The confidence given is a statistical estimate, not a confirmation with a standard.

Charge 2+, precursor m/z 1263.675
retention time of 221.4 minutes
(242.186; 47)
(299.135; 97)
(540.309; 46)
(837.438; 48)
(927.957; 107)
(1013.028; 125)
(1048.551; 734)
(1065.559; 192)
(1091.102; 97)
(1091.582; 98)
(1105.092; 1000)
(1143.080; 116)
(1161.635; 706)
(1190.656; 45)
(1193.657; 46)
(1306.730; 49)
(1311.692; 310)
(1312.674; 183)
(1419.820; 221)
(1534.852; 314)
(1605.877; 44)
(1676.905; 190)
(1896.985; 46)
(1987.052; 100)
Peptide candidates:
* LKPSNPAELDKLLDAAGYQALIGE, 99%
Modifications: none; Formula: C113H184N28O37; Theoretical neutral mass: 2525.3377 Da; Intensity explained: 83%; Bond coverage: 15 of 23; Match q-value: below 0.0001; Taxon: Pseudomonas putida; Precursor neutral mass: 2525.335 Da
Fragment annotation: 242.19 b2 | 299.14 int. PSN | 540.31 b5 | 837.44 b8 | 1013.03 b19 2+ | 1048.55 b20 2+ | 1065.56 b10 | 1105.09 b21 2+ | 1143.08 y22 2+ | 1161.64 b22 2+ | 1193.66 b11 | 1306.73 b12 | 1419.82 b13 | 1534.85 b14 | 1605.88 b15 | 1676.91 b16 | 1896.99 b18 | 1987.05 y19

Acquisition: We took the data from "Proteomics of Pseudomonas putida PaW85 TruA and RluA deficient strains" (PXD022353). Sample organism: Pseudomonas putida KT2440. Experimental condition: strain: PaW85 (KT2440 isogenic); material: whole cells; genotype: rluA deletion; medium: M9 glucose + casamino acids; time: mid-log phase. The peptides result from digestion with trypsin. Spectrometer: LTQ Orbitrap XL.